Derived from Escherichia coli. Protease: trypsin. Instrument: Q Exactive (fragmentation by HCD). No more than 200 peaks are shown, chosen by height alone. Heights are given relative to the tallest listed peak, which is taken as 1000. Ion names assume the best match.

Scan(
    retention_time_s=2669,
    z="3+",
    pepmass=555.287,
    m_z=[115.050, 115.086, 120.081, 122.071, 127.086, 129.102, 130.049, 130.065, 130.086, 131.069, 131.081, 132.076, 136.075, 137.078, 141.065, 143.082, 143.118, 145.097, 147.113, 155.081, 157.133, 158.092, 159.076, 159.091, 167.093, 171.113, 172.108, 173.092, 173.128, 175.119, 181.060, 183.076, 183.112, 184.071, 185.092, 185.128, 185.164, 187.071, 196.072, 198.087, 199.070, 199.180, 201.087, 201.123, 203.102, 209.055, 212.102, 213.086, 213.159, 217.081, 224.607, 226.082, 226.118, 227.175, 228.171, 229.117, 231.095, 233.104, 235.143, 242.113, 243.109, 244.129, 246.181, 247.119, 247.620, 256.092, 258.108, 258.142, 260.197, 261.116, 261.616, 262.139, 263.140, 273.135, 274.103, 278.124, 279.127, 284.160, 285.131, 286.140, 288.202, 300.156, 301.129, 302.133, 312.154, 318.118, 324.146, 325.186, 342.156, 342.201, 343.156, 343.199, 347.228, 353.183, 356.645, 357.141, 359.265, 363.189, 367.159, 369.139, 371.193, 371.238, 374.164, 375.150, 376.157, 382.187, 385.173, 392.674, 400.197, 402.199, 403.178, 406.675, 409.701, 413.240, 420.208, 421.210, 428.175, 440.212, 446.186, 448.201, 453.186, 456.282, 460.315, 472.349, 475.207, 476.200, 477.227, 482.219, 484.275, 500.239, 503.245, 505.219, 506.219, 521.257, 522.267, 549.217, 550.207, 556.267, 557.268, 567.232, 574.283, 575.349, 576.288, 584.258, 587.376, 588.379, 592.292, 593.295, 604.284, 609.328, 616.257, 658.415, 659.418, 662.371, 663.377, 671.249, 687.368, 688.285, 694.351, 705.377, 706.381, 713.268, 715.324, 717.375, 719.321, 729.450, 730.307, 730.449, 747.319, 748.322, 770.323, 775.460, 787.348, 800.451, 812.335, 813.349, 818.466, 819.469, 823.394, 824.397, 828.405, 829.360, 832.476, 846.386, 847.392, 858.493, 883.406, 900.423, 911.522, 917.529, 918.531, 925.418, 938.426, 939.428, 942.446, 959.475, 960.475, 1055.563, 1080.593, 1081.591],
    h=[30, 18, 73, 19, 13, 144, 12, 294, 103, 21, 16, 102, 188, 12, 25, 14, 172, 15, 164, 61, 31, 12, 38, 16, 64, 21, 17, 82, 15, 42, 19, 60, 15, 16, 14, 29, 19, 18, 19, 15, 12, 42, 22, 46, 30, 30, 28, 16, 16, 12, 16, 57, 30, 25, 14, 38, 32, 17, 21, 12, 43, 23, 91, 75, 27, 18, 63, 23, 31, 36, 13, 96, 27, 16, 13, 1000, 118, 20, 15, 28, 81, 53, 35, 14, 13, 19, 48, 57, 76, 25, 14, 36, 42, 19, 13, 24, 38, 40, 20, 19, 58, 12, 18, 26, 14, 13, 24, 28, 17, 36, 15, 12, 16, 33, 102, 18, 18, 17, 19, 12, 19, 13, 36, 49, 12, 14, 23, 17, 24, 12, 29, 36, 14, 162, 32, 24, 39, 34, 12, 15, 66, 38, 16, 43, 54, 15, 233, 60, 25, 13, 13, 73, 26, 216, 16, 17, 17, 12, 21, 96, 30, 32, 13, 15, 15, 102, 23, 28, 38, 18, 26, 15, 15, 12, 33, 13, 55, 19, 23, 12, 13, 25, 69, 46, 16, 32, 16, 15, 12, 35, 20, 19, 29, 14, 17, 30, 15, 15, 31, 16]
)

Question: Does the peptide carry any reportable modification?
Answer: No.

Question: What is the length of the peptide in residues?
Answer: It has 15 residues.

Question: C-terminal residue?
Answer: Lysine [K].

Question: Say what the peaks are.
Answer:
147.113	y1 +K
262.139	y2 +D
363.189	y3 +T
420.208	y4 +G
521.257	y5 +T
592.292	y6 +A
705.377	y7 +I
818.466	y8 +L
917.529	y9 +V
1080.593	y10 +Y
609.328	y11++ +H
243.109	b2 +NQ
584.258	b5 +GFH
747.319	b6 +Y
374.164	b6++
846.386	b7 +V
959.475	b8 +L
129.102	y1-H2O
130.086	y1-NH3
244.129	y2-H2O
173.092	y3-H2O++
402.199	y4-H2O
403.178	y4-NH3
503.245	y5-H2O
574.283	y6-H2O
687.368	y7-H2O
800.451	y8-H2O
226.082	b2-NH3
567.232	b5-NH3
829.360	b7-NH3
942.446	b8-NH3
719.321	a6
256.092	int. GTD-H2O
274.103	int. GTD
342.156	int. GFH
343.199	int. IATG
375.150	int. TGTD
400.197	int. HYV
505.219	int. GFHY
120.081	imm(F)
136.075	imm(Y)
137.078	imm(Y) isotope
263.140	y2 isotope
343.156	int. GFH isotope
376.157	int. TGTD isotope
421.210	y4 isotope
506.219	int. GFHY isotope
593.295	y6 isotope
706.381	y7 isotope
748.322	b6 isotope
819.469	y8 isotope
847.392	b7 isotope
918.531	y9 isotope
960.475	b8 isotope
1081.591	y10 isotope

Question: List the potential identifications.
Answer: NQGFHYVLIATGTDK - 99%

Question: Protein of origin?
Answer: Putative oxidoreductase YgfK (ygfK, Q46811), residues 632 to 646.

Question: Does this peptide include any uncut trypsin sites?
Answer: Missed cleavages: none.